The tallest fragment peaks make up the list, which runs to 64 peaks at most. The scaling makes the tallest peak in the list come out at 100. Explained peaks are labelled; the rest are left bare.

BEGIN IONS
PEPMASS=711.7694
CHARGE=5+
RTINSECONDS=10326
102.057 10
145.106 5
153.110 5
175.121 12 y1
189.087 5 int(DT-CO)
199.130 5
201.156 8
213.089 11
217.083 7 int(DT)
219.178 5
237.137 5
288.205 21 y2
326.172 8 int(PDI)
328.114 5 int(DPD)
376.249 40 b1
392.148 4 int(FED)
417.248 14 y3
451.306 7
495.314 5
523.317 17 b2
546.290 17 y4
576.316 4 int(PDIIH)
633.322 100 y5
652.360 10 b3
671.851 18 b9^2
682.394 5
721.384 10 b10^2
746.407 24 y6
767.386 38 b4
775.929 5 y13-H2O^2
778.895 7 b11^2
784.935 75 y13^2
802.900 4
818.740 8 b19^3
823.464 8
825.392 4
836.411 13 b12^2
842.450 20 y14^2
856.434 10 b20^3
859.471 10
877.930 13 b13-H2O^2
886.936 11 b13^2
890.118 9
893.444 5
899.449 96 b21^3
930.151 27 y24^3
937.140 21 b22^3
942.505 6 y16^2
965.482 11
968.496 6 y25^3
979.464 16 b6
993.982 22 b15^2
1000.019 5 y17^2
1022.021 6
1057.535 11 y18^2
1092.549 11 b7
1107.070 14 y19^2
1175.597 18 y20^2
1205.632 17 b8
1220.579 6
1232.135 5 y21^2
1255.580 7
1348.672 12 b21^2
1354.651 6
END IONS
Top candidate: [+304.2054]-AFEDPDIIHVDDTVDPVRDLEIISEELR (99%)
Formula: C149[13C]7H248N39[15N]O54
Calculated mass: 3553.8095 Da
Matched intensity: 85%

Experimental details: The study's record names Lupinus albus and Lupinus mutabilis. Experimental condition: material: embryonic axes; time: 96 h in vitro culture; medium: Heller medium. Proteolysis: trypsin. The instrument was Q Exactive.